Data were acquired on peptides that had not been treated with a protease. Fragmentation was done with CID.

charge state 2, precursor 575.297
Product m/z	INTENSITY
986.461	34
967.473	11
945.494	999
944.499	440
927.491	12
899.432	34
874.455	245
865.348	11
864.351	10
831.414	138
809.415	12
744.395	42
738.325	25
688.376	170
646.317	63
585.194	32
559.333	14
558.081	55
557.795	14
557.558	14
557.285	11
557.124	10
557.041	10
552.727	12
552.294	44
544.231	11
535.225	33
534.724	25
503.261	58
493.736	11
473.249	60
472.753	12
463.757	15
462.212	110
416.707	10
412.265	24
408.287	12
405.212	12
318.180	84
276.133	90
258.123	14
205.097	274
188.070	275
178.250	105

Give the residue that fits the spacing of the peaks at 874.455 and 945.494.
The gap amounts to 71.039; the matching residue is alanine (A) at residue mass 71.037.

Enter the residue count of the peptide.
Number of residues: 9.

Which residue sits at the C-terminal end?
Tryptophan (W)

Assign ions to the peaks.
205.097 y(1), 276.133 y(2), 462.212 y(3), 738.325 y(5), 412.265 b(4), 559.333 b(5), 688.376 b(6), 874.455 b(7), 945.494 b(8), 473.249 b(8)(2+), 258.123 y(2)-18

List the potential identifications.
1. AALRFEWAW (almost certain)

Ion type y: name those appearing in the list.
y1, y2, y3 and y5.

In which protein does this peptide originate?
Structure-specific endonuclease subunit SLX1 (SLX1A, Q9BQ83), residues 77 to 85.

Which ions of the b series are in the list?
b4, b5, b6, b7 and b8.

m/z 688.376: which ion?
Peak at m/z 688.376, assigned b(6): the first 6 residues (AALRFE), charge 1+.